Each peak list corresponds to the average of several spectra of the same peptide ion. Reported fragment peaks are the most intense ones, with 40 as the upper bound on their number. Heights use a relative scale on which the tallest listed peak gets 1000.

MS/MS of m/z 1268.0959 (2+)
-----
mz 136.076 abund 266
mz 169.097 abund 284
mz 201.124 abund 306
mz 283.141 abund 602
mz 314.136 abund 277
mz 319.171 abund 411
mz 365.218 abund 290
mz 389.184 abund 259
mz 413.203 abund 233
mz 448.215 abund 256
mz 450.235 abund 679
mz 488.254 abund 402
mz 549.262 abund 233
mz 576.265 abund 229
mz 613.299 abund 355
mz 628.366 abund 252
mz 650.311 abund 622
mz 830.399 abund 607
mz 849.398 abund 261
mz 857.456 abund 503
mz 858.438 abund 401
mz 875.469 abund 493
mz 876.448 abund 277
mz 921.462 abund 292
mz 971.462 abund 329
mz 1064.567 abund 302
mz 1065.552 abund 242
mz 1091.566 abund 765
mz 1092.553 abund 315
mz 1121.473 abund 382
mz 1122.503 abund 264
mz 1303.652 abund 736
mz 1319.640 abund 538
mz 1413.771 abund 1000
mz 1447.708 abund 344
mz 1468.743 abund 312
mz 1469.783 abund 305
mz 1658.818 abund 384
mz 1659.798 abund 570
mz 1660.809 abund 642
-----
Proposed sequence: VTETYPANPN(deam)GSPN(deam)GITAVTTESGR
Reliability: 90%
Elemental formula: C106H167N29O43 | Calculated mass: 2534.1773 Da | Explained intensity: 48% | Source protein: Phosphoribosylformylglycinamidine synthase (purL, P15254) | Protein positions: 1229-1253 | Organism: Escherichia coli | Stretches of unproven order: V1-T2, E3-Y5, P6-N8, P9-N10, G11-S12, P13-N14, G15-I16, T17-V19, S23-R25
Fragment ions: y3 at 319.171, y4 at 448.215, y5 at 549.262, y6 at 650.311, y9 at 921.462, y11 at 1091.566, y13 at 1303.652, y15 at 1447.708, y17 at 1659.798, y17^2 at 830.399, y20^2 at 971.462, b2 at 201.124, b4-18 at 413.203, b5-18 at 576.265, int PAN at 283.141, imm(Y) at 136.076, y11+i at 1092.553, y17+i at 1660.809

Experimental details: Sampled organism(s): Escherichia coli. The fragments were produced by HCD.